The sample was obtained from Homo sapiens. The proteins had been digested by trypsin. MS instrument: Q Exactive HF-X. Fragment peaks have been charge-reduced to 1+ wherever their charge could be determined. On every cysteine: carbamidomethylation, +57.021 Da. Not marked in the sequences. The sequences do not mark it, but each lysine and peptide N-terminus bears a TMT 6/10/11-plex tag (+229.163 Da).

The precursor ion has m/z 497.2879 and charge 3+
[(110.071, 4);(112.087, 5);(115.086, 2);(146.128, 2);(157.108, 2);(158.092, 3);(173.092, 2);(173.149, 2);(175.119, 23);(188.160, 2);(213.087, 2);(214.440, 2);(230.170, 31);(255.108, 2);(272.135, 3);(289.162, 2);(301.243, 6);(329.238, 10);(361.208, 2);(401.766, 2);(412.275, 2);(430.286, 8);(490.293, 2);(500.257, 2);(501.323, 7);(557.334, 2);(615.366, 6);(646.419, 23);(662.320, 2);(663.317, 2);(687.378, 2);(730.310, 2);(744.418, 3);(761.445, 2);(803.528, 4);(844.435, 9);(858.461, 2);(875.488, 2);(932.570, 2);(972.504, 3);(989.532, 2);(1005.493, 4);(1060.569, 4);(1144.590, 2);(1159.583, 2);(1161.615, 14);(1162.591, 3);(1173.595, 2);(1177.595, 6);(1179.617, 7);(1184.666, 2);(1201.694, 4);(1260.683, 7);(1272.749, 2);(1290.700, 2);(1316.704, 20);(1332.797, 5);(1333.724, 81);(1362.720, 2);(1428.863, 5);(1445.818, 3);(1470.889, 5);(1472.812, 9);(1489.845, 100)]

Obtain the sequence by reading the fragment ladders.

Precursor m/z = 497.2879, charge = 3+, neutral mass = 1488.842 Da.

From the C-terminus, the y series, with water plus one proton (19.018) as its origin:
y1 175.119: +156.101 = R
y2 289.162: +114.043 = N
y3 646.419: +357.257 = K(+229.16)
y4 761.445: +115.026 = D
y5 875.488: +114.043 = N
y6 989.532: +114.044 = N
y7 1060.569: +71.037 = A
y8 1161.615: +101.046 = T
Last y ion to MH+: 328.23 = V with the terminal +229.16

The b ladder begins at 1.007 (a proton) and is read from the N-terminus:
b1 329.238: +328.231 = V with the terminal +229.16
b2 430.286: +101.048 = T
b3 501.323: +71.037 = A
b4 615.366: +114.043 = N
b6 844.435: +229.069 = perhaps D + N (order unknown)
b7 1201.694: +357.259 = K(+229.16)
Step from the final b ion to the whole peptide (MH+ - H2O): 270.14 = perhaps N + R (order unknown)

For the matched peptide, VTANNDKNR, the calculated mass is 1488.841 Da.

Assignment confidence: very high
Assigned peaks: {"112.087": "immonium R-NH3", "157.108": "y1-H2O+", "158.092": "y1-NH3+", "175.119": "y1+", "230.170": "tag ion", "272.135": "y2-NH3+", "289.162": "y2+", "301.243": "a1+", "329.238": "b1+", "412.275": "b2-H2O+", "430.286": "b2+", "501.323": "b3+", "615.366": "b4+", "646.419": "y3+", "744.418": "y4-NH3+", "761.445": "y4+", "844.435": "b6+", "858.461": "y5-NH3+", "875.488": "y5+", "972.504": "y6-NH3+", "989.532": "y6+", "1060.569": "y7+", "1144.590": "y8-NH3+", "1161.615": "y8+", "1184.666": "b7-NH3+", "1201.694": "b7+", "1489.845": "parent+"}